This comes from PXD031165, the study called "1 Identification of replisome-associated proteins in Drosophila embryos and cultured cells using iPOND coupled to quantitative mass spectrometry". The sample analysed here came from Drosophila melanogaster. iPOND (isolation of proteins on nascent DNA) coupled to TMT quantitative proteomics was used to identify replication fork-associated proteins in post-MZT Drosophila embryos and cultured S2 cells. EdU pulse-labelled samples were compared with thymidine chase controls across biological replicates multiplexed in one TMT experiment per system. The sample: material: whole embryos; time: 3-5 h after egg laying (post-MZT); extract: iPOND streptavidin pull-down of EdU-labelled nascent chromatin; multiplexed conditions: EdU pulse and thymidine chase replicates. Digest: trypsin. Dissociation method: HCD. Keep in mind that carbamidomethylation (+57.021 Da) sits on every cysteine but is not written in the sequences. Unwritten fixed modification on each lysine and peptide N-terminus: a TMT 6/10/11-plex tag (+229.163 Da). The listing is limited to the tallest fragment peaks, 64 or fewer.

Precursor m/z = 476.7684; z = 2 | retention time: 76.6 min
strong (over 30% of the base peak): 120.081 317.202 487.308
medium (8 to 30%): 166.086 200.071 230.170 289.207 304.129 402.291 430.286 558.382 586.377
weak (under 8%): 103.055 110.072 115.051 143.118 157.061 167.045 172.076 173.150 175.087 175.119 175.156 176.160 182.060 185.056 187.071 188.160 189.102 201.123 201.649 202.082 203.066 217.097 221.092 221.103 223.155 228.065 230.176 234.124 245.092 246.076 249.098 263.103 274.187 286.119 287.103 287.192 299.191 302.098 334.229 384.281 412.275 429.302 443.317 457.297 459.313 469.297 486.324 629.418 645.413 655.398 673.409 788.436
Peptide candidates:
#1 SIGVSNF | firm, 98%
Modified residues: only the fixed ones | Formula: C40[13C]4H70N9[15N]O13 | Mass error: -0.6 ppm | Cleavages seen: 6 of 6 | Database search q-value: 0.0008 | Cleavage: one end was not made by the enzyme
Explained peaks:
mz,ion
166.086,y(1)
317.202,b(1)
430.286,b(2)
487.308,b(3)
586.377,b(4)
673.409,b(5)
263.103,y(2)-NH3
412.275,b(2)-H2O
469.297,b(3)-H2O
655.398,b(5)-H2O
289.207,a(1)
402.291,a(2)
459.313,a(3)
558.382,a(4)
645.413,a(5)
202.082,int. SN
120.081,immonium F
230.170,cleaved tag